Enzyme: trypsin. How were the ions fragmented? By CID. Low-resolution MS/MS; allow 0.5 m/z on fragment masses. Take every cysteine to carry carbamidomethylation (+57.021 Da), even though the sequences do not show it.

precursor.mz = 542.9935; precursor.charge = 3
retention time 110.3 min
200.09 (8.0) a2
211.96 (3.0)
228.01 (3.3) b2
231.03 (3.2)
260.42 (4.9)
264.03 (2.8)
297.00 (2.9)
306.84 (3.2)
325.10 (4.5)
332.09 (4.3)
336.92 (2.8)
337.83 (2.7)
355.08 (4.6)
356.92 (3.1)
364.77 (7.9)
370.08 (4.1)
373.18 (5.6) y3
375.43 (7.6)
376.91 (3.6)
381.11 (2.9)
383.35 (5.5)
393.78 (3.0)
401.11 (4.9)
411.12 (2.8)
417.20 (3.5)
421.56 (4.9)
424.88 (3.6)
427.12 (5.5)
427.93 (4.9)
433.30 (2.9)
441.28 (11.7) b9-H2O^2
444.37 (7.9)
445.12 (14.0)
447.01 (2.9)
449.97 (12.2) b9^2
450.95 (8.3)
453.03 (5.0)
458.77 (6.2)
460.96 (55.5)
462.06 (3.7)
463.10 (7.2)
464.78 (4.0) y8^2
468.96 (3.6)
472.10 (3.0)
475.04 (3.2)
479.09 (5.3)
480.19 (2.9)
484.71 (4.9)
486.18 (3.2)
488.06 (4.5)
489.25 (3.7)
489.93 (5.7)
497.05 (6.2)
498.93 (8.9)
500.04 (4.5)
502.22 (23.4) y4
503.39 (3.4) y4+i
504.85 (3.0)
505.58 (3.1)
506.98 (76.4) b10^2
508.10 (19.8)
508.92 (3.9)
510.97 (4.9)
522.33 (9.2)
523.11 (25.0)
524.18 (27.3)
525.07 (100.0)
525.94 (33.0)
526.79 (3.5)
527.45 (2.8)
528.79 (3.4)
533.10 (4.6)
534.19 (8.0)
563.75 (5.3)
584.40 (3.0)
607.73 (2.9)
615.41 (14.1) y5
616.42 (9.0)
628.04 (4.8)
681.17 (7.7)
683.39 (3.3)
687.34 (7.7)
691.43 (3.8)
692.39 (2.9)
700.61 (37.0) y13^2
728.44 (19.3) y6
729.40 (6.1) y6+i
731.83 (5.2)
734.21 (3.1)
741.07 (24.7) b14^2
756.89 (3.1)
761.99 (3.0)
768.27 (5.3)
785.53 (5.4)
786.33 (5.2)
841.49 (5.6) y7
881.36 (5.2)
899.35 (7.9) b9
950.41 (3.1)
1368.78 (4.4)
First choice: NIAETGLSLLLEILK
Match confidence: confident
Next best: none
Calculated mass: 1625.9604 Da | Error: -1.0 ppm | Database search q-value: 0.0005 | Observed mass: 1625.959 Da | Residues whose order the peaks leave open: N1-I2, A3-L7